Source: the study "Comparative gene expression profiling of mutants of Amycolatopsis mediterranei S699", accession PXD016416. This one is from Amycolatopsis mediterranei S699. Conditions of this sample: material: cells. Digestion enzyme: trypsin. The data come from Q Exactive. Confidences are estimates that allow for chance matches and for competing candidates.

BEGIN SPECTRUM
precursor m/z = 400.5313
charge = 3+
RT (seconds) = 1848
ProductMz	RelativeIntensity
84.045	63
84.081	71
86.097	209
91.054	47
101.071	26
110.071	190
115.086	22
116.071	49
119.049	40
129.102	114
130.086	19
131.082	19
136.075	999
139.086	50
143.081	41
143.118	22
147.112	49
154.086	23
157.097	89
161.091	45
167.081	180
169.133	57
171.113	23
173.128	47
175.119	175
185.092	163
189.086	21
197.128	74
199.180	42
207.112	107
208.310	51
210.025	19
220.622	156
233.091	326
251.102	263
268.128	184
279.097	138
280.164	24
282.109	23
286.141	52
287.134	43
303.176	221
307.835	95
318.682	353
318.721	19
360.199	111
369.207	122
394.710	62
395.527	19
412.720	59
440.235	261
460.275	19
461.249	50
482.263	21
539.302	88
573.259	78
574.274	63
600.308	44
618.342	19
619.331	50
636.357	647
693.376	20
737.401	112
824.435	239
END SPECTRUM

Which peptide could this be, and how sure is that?
YDPSTPVHGAR - 99%

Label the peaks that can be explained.
imm(H) = 110.071; imm(Y) = 136.075; int. PS-CO = 157.097; int. ST-CO = 161.091; int. PS-H2O = 167.081; int. PV-CO = 169.133; y1+ = 175.119; int. PS = 185.092; int. ST = 189.086; int. PV = 197.128; y4++ = 220.622; a2+ = 251.102; int. PST-H2O = 268.128; b2+ = 279.097; int. PST = 286.141; y3+ = 303.176; y9+++ = 307.835; y6++ = 318.682; y7-H2O++ = 360.199; y7++ = 369.207; y8++ = 412.720; y4+ = 440.235; y9++ = 461.249; int. PSTPV = 482.263; y5+ = 539.302; y6-NH3+ = 619.331; y6+ = 636.357; y7+ = 737.401; y8+ = 824.435